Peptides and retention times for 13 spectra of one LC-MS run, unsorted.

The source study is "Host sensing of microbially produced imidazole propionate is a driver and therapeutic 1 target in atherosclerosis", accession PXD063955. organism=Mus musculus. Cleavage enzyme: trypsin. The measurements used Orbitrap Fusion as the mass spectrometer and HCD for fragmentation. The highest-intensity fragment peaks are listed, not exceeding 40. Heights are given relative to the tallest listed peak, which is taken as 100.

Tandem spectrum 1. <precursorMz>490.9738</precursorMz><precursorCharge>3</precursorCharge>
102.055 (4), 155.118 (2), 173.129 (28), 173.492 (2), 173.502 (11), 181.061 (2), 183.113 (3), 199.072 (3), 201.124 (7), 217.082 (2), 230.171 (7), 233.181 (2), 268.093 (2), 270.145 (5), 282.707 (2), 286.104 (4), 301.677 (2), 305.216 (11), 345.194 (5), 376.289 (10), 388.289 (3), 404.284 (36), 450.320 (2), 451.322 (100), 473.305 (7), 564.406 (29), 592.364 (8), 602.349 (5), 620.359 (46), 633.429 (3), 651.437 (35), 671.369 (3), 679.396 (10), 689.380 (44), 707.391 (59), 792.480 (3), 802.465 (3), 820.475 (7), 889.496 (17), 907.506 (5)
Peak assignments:
E immonium	102.055
int SL-CO	173.129
int SL-H2O	183.113
int SE-H2O	199.072
int SL	201.124
int SE	217.082
y2++	282.707
whole tag	305.216
a1	376.289
b1	404.284
y1	451.322
b2-H2O	473.305
y2	564.406
a3	592.364
b3-H2O	602.349
b3	620.359
y3-H2O	633.429
y3	651.437
a4	679.396
b4-H2O	689.380
b4	707.391
a5	792.480
b5-H2O	802.465
b5	820.475
b6-H2O	889.496
b6	907.506
Best hit: (tmtpro)-VSESLSLK(tmtpro), almost certain
RT: 141.8 min

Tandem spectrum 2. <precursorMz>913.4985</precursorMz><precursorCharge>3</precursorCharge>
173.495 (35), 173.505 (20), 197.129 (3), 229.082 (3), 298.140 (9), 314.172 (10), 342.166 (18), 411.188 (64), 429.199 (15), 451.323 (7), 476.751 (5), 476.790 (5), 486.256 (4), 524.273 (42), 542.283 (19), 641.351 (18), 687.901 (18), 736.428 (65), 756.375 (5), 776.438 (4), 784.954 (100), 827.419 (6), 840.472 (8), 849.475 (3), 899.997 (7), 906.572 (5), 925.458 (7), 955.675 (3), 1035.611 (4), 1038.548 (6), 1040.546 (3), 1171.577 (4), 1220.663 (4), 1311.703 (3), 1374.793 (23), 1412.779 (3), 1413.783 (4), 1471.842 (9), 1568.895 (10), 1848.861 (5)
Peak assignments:
b2	229.082
a3	314.172
b3	342.166
b4-H2O	411.188
b4	429.199
b5-H2O	524.273
b5	542.283
b6	641.351
y9++	687.901
y10++	736.428
b7	756.375
y11-NH3++	776.438
y11++	784.954
b8	827.419
y12-H2O++	840.472
y12++	849.475
y13++	899.997
y5	906.572
y6	1035.611
y9	1374.793
y10	1471.842
y11	1568.895
Best hit: (ac)-ADLSLVDALTEPPPEIEGEIK(tmtpro)R, almost certain
RT: 327.0 min

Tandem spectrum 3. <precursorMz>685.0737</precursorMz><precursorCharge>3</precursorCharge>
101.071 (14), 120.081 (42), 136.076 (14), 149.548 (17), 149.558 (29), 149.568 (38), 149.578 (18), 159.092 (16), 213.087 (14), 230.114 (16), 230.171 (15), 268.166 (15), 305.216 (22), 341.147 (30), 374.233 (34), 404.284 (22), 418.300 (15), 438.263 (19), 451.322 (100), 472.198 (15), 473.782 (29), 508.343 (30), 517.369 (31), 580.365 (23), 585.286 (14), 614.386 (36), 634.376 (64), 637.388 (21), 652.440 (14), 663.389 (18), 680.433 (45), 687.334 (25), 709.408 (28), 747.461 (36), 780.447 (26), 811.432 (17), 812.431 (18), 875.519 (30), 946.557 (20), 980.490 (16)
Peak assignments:
Q immonium	101.071
whole tag	305.216
b1	418.300
y5-H2O++	438.263
y1	451.322
y2	580.365
b3	634.376
y3	709.408
b4	747.461
y4	780.447
b5	875.519
b6	946.557
Best hit: (tmtpro)-LSEIQALTLAEEK(tmtpro), almost certain
RT: 267.1 min

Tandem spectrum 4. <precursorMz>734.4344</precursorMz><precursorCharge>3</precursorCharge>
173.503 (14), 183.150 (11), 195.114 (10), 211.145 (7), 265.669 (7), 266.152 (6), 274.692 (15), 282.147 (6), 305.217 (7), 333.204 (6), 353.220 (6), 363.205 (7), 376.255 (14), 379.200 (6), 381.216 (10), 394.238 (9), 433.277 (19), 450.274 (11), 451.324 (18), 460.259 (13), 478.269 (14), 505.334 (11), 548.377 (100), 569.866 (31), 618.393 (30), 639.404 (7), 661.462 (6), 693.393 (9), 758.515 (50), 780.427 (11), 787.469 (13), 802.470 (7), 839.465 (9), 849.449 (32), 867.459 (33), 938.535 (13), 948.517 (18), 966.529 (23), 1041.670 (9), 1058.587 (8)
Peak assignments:
int PL-CO	183.150
int PP	195.114
int PL	211.145
y2++	274.692
int PPS	282.147
whole tag	305.217
b1	376.255
int PPPS	379.200
int SVPP	381.216
b2	433.277
y1	451.324
int PPPSV	478.269
y2	548.377
y8++	569.866
y9++	618.393
y3	661.462
b4	693.393
y4	758.515
b5	780.427
a6	839.465
b6-H2O	849.449
b6	867.459
a7	938.535
b7-H2O	948.517
b7	966.529
y7	1041.670
Best hit: (tmtpro)-AGPYSSVPPPSVPLPK(tmtpro), almost certain
RT: 203.1 min

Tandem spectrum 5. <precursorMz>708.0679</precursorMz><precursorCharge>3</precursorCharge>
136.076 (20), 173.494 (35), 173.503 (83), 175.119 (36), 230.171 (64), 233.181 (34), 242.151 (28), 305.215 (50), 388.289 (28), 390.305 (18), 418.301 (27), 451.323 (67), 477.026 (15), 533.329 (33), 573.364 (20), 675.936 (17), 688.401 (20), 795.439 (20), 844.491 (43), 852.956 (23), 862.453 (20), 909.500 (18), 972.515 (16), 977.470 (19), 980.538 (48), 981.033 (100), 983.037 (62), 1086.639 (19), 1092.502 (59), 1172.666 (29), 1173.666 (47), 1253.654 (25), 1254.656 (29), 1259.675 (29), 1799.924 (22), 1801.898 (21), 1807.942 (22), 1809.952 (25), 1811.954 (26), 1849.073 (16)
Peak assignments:
whole tag	305.215
a1	390.305
b1	418.301
y1	451.323
b2	533.329
y4++	573.364
y8++	795.439
y9++	852.956
b5	862.453
b7	1092.502
Best hit: (tmtpro)-LDEAEDDFK(tmtpro)K(tmtpro), almost certain
RT: 136.6 min

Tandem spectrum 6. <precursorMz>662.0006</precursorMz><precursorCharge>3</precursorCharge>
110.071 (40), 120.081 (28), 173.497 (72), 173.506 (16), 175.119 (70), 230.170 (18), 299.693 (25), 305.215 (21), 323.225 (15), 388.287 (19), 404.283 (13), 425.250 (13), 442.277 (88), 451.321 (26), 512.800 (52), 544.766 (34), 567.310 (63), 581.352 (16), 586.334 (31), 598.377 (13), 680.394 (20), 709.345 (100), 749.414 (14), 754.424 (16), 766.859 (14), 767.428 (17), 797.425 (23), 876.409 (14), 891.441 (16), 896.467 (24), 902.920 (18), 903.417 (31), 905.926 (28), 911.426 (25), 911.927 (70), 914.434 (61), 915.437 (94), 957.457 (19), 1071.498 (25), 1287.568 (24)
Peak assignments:
F immonium	120.081
y1	175.119
y5++	299.693
whole tag	305.215
y4-NH3	425.250
y4	442.277
y9++	544.766
b2	567.310
y5-NH3	581.352
y5	598.377
b3	680.394
y12++	709.345
b4-H2O	749.414
y13++	766.859
b4	767.428
y7-NH3	797.425
b5	896.467
y8-NH3	957.457
y9-NH3	1071.498
y11-NH3	1287.568
Best hit: (tmtpro)-FDLSENC(cam)SERPGLR, almost certain
RT: 111.8 min

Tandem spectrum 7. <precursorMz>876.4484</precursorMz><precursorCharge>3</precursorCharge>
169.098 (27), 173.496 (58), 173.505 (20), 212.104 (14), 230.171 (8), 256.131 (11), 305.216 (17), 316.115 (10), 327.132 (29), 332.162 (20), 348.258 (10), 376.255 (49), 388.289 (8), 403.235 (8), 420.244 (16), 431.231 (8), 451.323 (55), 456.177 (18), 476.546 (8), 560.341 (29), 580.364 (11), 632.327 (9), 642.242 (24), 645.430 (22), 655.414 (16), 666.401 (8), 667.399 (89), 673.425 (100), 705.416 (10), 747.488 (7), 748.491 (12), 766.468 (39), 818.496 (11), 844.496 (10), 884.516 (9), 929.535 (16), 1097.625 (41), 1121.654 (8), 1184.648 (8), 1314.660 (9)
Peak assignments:
int PA	169.098
int PN	212.104
int SPA	256.131
whole tag	305.216
int DEA	316.115
int PND	327.132
int PAY	332.162
a1	348.258
b1	376.255
int PAYV	431.231
y1	451.323
int PNDE	456.177
b3	560.341
y2	580.364
int PNDEAD	642.242
a4	645.430
b4-H2O	655.414
y3	667.399
b4	673.425
y4	766.468
b6	884.516
y5	929.535
y7	1097.625
y8	1184.648
b10	1314.660
Best hit: (tmtpro)-APSLPNDEADESPAYVSEK(tmtpro), almost certain
RT: 151.6 min

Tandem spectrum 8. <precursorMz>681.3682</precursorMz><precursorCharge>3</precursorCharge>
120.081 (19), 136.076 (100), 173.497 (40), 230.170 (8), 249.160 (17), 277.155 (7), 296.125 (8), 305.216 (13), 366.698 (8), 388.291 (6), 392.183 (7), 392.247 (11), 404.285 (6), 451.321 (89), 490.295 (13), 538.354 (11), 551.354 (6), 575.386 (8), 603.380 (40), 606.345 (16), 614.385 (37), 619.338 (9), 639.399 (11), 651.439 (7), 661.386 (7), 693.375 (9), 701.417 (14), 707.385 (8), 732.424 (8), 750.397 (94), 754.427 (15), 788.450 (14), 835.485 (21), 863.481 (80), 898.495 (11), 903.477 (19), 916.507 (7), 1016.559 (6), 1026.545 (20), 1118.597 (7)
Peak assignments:
Y immonium	136.076
int IY-CO	249.160
int IY	277.155
whole tag	305.216
int YLD	392.183
b1	392.247
y1	451.321
b3	606.345
y2	614.385
b4	693.375
y3	701.417
b5	750.397
y4	788.450
a6	835.485
b6	863.481
y5	903.477
y6	1016.559
b7	1026.545
Best hit: (tmtpro)-SVDSGIYLDSSYK(tmtpro), almost certain
RT: 166.5 min

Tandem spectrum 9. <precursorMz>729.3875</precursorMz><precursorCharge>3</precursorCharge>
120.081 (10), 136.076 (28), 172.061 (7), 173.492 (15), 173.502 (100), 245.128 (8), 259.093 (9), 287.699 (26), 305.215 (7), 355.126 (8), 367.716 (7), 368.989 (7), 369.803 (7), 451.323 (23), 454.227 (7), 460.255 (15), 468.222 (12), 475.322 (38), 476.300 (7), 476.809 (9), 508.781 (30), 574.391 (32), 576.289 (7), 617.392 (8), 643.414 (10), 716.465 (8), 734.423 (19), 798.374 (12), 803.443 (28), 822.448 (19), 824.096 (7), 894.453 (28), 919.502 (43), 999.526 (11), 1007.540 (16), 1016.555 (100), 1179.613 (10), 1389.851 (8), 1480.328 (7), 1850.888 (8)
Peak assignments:
F immonium	120.081
Y immonium	136.076
y2-NH3	245.128
whole tag	305.215
y9++	460.255
b2	475.322
y10++	508.781
b3	574.391
b4	734.423
y14-NH3++	798.374
y8	822.448
b5	894.453
y9	919.502
y10-NH3	999.526
b6	1007.540
y10	1016.555
y11	1179.613
Best hit: (tmtpro)-GLVC(cam)C(cam)LYPPGAFVSVSR, almost certain
RT: 270.0 min

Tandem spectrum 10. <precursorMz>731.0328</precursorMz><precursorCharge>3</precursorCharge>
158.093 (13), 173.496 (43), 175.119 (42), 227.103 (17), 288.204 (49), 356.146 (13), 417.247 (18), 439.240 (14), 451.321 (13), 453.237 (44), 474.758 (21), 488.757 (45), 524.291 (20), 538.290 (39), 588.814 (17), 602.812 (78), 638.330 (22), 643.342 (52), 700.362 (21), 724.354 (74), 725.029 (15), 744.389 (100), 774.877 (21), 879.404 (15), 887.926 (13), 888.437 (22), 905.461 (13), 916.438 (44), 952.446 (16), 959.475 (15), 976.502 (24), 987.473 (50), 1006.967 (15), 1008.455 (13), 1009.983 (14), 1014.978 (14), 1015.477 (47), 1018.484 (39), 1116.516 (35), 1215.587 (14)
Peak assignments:
y1-NH3	158.093
y1	175.119
int PE	227.103
y2	288.204
int PEE	356.146
y3	417.247
b5++	453.237
b6++	488.757
b7++	538.290
b8++	602.812
b9++	638.330
y5	643.342
b11++	724.354
prec-H2O+++	725.029
y6	744.389
b12++	774.877
b14++	887.926
b5-NH3	888.437
b5	905.461
y8	916.438
b15++	952.446
b6-NH3	959.475
b6	976.502
y9	987.473
y10	1116.516
y11	1215.587
Best hit: (tmtpro)-REEGEAVEAGDTPEELR, almost certain
RT: 68.6 min

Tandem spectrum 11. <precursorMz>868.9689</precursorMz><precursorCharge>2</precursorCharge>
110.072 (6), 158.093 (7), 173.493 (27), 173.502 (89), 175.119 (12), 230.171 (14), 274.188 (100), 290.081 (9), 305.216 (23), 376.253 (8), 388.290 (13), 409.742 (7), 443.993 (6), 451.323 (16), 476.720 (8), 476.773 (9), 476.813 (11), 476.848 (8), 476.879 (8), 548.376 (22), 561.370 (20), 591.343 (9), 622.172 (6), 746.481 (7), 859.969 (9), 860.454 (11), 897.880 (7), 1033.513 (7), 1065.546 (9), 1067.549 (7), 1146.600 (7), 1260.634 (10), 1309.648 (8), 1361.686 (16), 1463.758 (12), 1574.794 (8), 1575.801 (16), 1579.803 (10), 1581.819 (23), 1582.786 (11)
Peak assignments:
y1-NH3	158.093
y1	175.119
y2	274.188
whole tag	305.216
b1	376.253
b3	591.343
prec-H2O++	859.969
prec-NH3++	860.454
y9	1033.513
b7	1065.546
y10	1146.600
y11	1260.634
y12	1361.686
b11	1463.758
Best hit: (tmtpro)-ATNLNC(cam)SVIADVR, almost certain
RT: 134.7 min

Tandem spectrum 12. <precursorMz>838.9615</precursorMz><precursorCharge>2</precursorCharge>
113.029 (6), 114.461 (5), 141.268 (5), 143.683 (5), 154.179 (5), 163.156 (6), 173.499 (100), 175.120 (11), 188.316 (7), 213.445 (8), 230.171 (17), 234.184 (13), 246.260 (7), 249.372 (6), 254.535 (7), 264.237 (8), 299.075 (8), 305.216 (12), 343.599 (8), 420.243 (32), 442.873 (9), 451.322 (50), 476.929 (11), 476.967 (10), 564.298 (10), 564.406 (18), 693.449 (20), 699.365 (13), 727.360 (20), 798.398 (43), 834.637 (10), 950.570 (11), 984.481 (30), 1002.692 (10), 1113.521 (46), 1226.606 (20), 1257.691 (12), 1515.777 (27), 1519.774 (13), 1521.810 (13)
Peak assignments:
whole tag	305.216
b1	420.243
y1	451.322
b3	564.298
y2	564.406
y3	693.449
a4	699.365
b4	727.360
b5	798.398
y5	950.570
b6	984.481
b7	1113.521
b8	1226.606
y8	1257.691
Best hit: (tmtpro)-DGSYAWEIK(tmtpro), almost certain
RT: 162.8 min

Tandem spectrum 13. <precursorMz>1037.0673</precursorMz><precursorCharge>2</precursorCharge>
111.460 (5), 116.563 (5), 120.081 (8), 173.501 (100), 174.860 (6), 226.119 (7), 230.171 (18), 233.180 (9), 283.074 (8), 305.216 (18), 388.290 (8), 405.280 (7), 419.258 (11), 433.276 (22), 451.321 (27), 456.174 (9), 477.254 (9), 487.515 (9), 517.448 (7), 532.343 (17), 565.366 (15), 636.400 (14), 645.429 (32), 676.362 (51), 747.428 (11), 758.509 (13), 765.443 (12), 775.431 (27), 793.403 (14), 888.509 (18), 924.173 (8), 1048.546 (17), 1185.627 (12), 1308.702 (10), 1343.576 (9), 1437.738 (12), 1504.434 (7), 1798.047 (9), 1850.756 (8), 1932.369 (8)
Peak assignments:
F immonium	120.081
whole tag	305.216
a1	405.280
b1	433.276
y1	451.321
y2	565.366
y3	636.400
b3	676.362
y4-H2O	747.428
y4	765.443
b4	775.431
b5	888.509
b6	1048.546
y7	1185.627
b8	1308.702
b9	1437.738
Best hit: (tmtpro)-QQDVLC(cam)FLEANK(tmtpro), almost certain
RT: 260.3 min